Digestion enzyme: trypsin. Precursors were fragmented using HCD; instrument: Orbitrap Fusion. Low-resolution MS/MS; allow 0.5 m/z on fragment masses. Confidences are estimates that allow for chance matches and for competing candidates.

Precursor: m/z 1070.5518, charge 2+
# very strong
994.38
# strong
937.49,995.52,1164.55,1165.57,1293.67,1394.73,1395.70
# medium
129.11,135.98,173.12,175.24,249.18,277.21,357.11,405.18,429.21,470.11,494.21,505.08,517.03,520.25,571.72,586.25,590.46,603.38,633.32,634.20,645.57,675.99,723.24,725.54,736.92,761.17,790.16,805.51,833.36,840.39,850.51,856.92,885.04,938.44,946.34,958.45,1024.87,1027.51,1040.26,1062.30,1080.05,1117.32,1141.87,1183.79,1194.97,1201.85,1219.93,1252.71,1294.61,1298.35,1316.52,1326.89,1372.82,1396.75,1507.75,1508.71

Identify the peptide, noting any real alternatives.
YLQDLLTEGLGPSYTNLSR (0.99)

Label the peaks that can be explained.
175.24 = y1, 249.18 = a2, 277.21 = b2, 405.18 = b3, 520.25 = b4, 590.46 = y5, 633.32 = b5, 840.39 = y7, 937.49 = y8, 938.44 = y8 isotope, 958.45 = b8-H2O, 994.38 = y9, 995.52 = y9 isotope, 1164.55 = y11, 1165.57 = y11 isotope, 1293.67 = y12, 1294.61 = y12 isotope, 1394.73 = y13, 1395.70 = y13 isotope, 1507.75 = y14, 1508.71 = y14 isotope

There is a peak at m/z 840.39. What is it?
That peak, m/z 840.39, is y7: the last 7 residues (SYTNLSR), charge 1+.

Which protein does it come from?
LOC495502 protein (LOC495502, Q3B8L5), residues 69 to 87 (other genes whose proteins hold it: 2).

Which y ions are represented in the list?
y1, y5, y7, y8, y9, y11, y12, y13 and y14.

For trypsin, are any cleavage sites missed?
No site was missed.